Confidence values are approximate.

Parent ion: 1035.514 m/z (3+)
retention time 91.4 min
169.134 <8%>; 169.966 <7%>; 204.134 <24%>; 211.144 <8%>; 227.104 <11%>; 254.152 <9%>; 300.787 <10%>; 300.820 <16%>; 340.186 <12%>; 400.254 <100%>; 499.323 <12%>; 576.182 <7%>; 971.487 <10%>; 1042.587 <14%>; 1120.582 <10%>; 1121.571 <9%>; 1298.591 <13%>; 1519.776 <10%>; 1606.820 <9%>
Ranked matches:
* IPEINSSDM[Oxidation]SAHVTSPSGHVTEAEIVPVGK, 0.90
Mods: oxidation on M9; Molecular formula: C132H214N36O48S; Monoisotopic mass: 3103.5132 Da; Protein match: Filamin B (Flnb, A0A0G2JXT8); Observed mass: 3103.520 Da
Matched peaks: 400.254 y4, 204.134 y2, 499.323 y5, 340.186 b3, 227.104 internal-PE, 254.152 internal-PVG, 211.144 b2

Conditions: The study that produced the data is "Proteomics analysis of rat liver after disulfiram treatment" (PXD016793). In terms of species, the sample is from Rattus norvegicus. The sample: strain: Sprague-Dawley; material: liver; treatment: none (standard diet alone); dose: 0 mg/kg body weight; medium: standard diet; time: 12 weeks. Enzyme used for proteolysis: trypsin. Run on Q Exactive, fragmented with HCD.